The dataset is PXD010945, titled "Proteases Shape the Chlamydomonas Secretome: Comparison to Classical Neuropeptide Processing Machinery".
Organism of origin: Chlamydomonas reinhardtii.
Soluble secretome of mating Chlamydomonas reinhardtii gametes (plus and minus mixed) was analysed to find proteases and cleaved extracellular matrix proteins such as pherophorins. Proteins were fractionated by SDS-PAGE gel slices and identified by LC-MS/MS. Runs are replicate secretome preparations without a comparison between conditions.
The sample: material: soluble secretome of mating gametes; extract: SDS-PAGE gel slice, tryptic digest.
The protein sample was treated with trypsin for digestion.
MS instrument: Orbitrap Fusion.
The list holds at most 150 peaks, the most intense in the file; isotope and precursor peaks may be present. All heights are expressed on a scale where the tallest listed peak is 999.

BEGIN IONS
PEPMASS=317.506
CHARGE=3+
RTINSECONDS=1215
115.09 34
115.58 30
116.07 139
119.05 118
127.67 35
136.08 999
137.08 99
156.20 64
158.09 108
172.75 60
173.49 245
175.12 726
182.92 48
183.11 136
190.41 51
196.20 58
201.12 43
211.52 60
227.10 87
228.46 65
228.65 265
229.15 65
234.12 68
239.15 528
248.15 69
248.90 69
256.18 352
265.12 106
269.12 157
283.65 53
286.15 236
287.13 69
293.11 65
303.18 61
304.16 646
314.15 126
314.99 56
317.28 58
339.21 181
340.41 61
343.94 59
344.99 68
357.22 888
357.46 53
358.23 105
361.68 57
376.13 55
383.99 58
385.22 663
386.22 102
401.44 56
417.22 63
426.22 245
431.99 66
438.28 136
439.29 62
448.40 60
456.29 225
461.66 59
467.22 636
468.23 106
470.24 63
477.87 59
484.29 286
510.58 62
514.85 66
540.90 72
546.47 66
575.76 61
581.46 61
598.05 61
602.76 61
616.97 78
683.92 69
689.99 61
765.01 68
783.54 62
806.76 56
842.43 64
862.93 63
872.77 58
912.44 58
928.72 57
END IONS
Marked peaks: 175.12 is y1 | 304.16 is y2 | 467.22 is y3 | 234.12 is y3^2+ | 283.65 is y4^2+ | 426.22 is y6^2+ | 256.18 is b2 | 385.22 is b3 | 484.29 is b4 | 158.09 is y1-NH3 | 286.15 is y2-H2O | 287.13 is y2-NH3 | 417.22 is y6-H2O^2+ | 239.15 is b2-NH3 | 357.22 is a3 | 456.29 is a4 | 265.12 is int YE-CO | 293.11 is int YE | 136.08 is Imm-Y | 137.08 is Imm-Y M+1 | 358.23 is a3 M+1 | 386.22 is b3 M+1 | 468.23 is y3 M+1
Candidate: VREVYER
ID confidence: 0.99
Modified residues: none | Formula: C41H67N13O13 | Calculated mass: 949.4981 Da | Intensity explained: 62% | Cleavages seen: 6 of 6 | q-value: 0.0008 | Protein: Phosphoribulokinase, chloroplastic (PRKA, P19824) | Location: 360-366 | Order taken from the database: none